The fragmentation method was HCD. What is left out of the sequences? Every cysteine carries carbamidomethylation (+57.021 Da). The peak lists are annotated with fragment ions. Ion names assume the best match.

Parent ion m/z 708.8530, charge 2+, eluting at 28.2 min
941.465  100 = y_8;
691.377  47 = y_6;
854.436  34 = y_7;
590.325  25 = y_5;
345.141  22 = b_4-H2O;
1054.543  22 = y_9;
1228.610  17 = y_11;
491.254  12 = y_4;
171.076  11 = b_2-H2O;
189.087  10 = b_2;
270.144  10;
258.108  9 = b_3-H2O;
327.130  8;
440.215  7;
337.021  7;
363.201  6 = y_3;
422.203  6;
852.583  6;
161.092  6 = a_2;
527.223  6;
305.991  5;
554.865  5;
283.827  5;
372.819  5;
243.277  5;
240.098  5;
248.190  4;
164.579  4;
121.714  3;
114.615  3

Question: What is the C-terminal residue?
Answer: Arginine, i.e. R.

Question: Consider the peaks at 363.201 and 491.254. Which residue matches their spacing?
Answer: Subtraction gives 128.053, which matches the residue mass of glutamine (Q) (128.059).

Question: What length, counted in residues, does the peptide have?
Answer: Number of residues: 13.

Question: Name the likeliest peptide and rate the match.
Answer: STSSLSYTVQSTR
Confidence: very strong
Not ruled out: n/a

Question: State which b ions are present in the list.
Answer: b2.

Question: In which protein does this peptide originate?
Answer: Primary cilium assembly protein FAM149B1 (FAM149B1, Q96BN6), residues 405 to 417.

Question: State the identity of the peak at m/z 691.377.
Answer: The identity of the m/z 691.377 peak is y_6: the last 6 residues (TVQSTR), charge 1+.